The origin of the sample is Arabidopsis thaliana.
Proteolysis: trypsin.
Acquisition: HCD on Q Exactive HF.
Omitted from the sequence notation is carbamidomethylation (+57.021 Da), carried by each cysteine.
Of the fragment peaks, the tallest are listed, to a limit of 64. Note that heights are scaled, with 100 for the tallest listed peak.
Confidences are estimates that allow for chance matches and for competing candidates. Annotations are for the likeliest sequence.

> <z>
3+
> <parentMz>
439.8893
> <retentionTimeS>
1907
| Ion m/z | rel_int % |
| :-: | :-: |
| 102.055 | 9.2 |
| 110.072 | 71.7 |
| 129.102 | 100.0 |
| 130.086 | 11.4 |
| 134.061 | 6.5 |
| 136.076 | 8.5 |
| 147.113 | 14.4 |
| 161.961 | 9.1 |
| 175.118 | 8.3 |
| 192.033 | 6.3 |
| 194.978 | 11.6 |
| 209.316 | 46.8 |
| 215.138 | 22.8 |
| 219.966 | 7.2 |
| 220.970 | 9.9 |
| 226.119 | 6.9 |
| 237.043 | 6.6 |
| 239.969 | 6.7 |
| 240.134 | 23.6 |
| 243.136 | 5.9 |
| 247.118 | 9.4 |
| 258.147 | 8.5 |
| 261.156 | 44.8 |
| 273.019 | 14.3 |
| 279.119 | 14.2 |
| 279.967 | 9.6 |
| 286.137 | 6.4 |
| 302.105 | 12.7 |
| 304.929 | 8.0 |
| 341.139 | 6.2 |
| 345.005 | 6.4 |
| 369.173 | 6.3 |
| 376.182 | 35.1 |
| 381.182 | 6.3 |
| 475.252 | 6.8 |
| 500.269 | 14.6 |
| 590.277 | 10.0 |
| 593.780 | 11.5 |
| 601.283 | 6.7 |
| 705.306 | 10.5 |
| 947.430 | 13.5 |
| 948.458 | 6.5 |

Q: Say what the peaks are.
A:
102.055,Imm-E
129.102,y1-H2O
130.086,y1-NH3
147.113,y1
215.138,a2
243.136,b2
261.156,y2
376.182,y3
475.252,y4
500.269,b4
590.277,y5
593.780,y10-H2O^2
705.306,y6
947.430,y8

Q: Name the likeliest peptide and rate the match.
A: LEKEIDDVDNK - 99%

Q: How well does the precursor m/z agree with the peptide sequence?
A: Since the calculated m/z is 439.8893, the error works out to +0.1 ppm.

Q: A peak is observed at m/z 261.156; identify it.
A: That's y2 at m/z 261.156, in other words the last 2 residues (NK), charge 1+.

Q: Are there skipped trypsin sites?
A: No cut occurred after K3, so the count is 1.